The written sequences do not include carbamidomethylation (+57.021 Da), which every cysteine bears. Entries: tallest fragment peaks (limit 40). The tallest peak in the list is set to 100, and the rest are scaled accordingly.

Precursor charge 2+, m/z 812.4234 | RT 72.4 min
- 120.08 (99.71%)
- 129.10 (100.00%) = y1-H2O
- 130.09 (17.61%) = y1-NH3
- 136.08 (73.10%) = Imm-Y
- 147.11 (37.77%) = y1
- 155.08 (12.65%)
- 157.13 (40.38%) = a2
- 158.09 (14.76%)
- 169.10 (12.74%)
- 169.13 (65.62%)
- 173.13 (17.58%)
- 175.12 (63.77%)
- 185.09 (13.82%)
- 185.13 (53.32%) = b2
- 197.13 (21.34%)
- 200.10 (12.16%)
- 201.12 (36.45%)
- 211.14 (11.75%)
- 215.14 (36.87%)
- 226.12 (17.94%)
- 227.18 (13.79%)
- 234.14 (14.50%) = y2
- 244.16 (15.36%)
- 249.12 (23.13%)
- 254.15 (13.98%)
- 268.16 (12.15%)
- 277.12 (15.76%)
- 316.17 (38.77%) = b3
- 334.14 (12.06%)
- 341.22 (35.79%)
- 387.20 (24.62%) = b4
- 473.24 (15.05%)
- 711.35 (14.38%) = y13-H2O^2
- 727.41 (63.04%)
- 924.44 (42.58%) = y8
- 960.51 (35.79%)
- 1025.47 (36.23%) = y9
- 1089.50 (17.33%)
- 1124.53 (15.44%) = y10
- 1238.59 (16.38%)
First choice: AIMALVTPDYDTVSK (90%)
Mods: none
Formula: C72H118N16O24S
Calculated monoisotopic mass: 1622.8226 Da
Precursor error: +6.0 ppm
Share of listed intensity explained: 41%
Bonds covered: 8 of 14
From protein: AAA+ ATPase domain-containing protein (PANT1444_LOCUS8051, A0A7S0HLB4)
Species: Phaeocystis antarctica
Neutral mass: 1622.832 Da

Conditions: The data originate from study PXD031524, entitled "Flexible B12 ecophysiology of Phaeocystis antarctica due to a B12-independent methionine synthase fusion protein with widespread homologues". This one is from Phaeocystis antarctica. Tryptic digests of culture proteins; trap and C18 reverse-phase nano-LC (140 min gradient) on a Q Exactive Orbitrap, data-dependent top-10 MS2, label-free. Protease for the digest: trypsin. Acquisition was done on Q Exactive.